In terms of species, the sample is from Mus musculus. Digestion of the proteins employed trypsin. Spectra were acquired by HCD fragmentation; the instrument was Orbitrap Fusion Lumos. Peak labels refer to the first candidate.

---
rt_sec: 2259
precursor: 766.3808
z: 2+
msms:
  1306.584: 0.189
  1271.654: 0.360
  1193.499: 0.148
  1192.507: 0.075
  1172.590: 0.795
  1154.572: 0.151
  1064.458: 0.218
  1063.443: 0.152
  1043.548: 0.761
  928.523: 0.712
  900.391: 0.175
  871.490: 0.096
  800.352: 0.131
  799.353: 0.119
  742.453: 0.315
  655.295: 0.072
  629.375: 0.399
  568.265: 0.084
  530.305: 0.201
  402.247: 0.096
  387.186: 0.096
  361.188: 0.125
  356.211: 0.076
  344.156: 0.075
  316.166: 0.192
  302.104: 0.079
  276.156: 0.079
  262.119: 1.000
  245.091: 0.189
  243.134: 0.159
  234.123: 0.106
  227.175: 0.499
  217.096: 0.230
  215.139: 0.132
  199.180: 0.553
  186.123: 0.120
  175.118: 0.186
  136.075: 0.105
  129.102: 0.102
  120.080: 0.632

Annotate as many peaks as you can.
276.156 = y2 | 568.265 = y4 | 655.295 = y5 | 799.353 = y7 | 900.391 = y8 | 1063.443 = y9 | 1192.507 = y10 | 227.175 = b2 | 129.102 = y1-18 | 387.186 = y3-18 | 199.180 = a2 | 136.075 = imm. Y

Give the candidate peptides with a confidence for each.
1. LLLEYTGSSYEEK (0.99)

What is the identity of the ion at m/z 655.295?
At m/z 655.295: y5, corresponding to the last 5 residues (SYEEK), charge 1+.

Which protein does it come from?
Glutathione S-transferase Mu 4 (Gstm4, Q8R5I6), residues 19 to 31.

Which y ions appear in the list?
y2, y4, y5, y7, y8, y9 and y10.